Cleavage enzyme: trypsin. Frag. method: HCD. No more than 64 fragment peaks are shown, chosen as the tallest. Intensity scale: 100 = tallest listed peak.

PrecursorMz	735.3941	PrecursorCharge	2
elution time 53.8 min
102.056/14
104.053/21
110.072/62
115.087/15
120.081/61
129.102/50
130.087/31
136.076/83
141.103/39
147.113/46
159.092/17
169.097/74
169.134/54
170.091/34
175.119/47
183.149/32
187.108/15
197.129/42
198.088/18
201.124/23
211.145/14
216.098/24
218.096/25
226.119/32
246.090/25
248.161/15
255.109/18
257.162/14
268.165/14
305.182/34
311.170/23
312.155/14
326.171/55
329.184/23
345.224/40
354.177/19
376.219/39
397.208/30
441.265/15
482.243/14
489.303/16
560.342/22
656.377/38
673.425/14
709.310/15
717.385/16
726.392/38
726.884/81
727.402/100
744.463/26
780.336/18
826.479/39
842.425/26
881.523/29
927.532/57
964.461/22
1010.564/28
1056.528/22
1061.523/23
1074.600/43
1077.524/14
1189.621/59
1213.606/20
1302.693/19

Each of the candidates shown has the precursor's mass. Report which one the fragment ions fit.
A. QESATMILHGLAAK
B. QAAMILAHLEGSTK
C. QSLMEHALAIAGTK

The answer is QSLMEHALAIAGTK, option C.

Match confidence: secure
Annotation: 147.113 y1; 248.161 y2; 305.182 y3; 376.219 y4; 489.303 y5; 560.342 y6; 673.425 y7; 744.463 y8; 881.523 y9; 441.265 y9++; 1010.564 y10; 216.098 b2; 329.184 b3; 129.102 y1-H2O; 130.087 y1-NH3; 198.088 b2-H2O; 311.170 b3-H2O; 312.155 b3-NH3; 780.336 b7-NH3; 964.461 b9-NH3; 482.243 b9-H2O++; 726.392 p-H2O++; 726.884 p-NH3++; 102.056 Imm-E; 104.053 Imm-M; 110.072 Imm-H